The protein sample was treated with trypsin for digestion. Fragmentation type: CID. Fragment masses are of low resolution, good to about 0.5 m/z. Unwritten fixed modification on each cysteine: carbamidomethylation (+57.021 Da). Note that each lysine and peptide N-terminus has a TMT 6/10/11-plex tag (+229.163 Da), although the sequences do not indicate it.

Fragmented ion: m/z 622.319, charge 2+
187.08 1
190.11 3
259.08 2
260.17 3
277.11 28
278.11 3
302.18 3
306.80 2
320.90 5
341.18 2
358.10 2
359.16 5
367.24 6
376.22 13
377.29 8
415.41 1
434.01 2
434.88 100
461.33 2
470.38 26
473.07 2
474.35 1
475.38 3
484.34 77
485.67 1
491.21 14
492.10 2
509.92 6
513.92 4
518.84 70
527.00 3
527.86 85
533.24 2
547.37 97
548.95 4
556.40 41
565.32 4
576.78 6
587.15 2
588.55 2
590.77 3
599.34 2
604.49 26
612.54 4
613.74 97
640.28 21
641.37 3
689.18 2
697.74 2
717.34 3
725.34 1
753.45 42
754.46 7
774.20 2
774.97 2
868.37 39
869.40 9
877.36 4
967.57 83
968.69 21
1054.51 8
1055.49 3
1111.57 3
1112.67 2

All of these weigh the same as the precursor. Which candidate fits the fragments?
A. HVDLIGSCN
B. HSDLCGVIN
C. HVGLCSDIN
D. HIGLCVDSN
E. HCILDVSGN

The answer is E.

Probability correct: 99%
Peak identities: [(190.11, "y2"), (260.17, "y3-NH3"), (277.11, "y3"), (359.16, "y4-NH3"), (367.24, "b1"), (376.22, "y4"), (434.88, "b5++"), (484.34, "b6++"), (491.21, "y5"), (492.10, "y5 13C"), (527.86, "b7++"), (556.40, "b8++"), (604.49, "y6"), (613.74, "parent-H2O++"), (640.28, "b3"), (641.37, "b3 13C"), (717.34, "y7"), (753.45, "b4"), (754.46, "b4 13C"), (868.37, "b5"), (869.40, "b5 13C"), (877.36, "y8"), (967.57, "b6"), (968.69, "b6 13C"), (1054.51, "b7"), (1055.49, "b7 13C"), (1111.57, "b8"), (1112.67, "b8 13C")]